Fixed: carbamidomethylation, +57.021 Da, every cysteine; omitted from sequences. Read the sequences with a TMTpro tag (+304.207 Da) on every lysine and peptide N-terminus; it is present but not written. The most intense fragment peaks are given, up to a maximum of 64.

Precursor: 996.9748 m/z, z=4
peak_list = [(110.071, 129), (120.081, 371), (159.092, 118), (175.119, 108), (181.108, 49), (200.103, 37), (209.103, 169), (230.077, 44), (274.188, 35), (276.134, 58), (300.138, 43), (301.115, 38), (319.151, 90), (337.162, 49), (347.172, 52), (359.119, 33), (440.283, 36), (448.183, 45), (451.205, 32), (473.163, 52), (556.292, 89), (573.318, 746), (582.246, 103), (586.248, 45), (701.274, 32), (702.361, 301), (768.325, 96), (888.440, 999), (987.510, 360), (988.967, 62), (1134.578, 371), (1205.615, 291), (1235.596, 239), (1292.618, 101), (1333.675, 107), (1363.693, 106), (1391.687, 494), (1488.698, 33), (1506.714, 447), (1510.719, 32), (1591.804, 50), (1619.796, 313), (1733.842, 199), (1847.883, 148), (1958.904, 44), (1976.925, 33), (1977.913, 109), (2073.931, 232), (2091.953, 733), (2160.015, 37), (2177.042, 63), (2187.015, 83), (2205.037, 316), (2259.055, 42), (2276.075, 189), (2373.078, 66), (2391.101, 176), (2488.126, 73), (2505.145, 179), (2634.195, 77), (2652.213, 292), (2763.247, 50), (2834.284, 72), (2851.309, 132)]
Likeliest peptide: HAQGGMWYGVDINNEDIADNFQAFVWEPAMVR
Est. probability: 99%
Mods: only the fixed ones; Matched intensity: 91%; Bonds covered: 22 of 31; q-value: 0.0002; Order not fixed by the main ion series: H1-Y8, P28-M30
Fragment matches: 110.071 = immonium H, 120.081 = immonium F, 159.092 = immonium W, 175.119 = y1, 200.103 = internal AQ, 230.077 = internal DN, 274.188 = y2, 276.134 = internal FQ, 300.138 = internal PAM, 301.115 = internal ADN, 347.172 = internal FQA, 359.119 = internal NED, 448.183 = internal ADNF, 473.163 = internal NNED, 556.292 = y5-NH3, 573.318 = y5, 702.361 = y6, 888.440 = y7, 987.510 = y8, 988.967 = b15++, 1134.578 = y9, 1205.615 = y10, 1235.596 = b8, 1292.618 = b9, 1333.675 = y11, 1363.693 = a10, 1391.687 = b10, 1488.698 = b11-H2O, 1506.714 = b11, 1591.804 = a12, 1619.796 = b12, 1733.842 = b13, 1847.883 = b14, 1958.904 = b15-H2O, 1976.925 = b15, 2073.931 = b16-H2O, 2091.953 = b16, 2177.042 = a17, 2187.015 = b17-H2O, 2205.037 = b17, 2259.055 = b18-NH3, 2276.075 = b18, 2373.078 = b19-H2O, 2391.101 = b19, 2488.126 = b20-NH3, 2505.145 = b20, 2634.195 = b21-H2O, 2652.213 = b21, 2763.247 = b22-NH3, 2834.284 = b23-NH3, 2851.309 = b23

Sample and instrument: Organism: Rattus norvegicus. Recorded for this sample: material: hippocampus; time: young adult (8 weeks old at start); tmt mix: ethanol gavage and water gavage rats; fraction: 3. Digestion enzyme: trypsin. For these measurements the instrument was Q Exactive HF.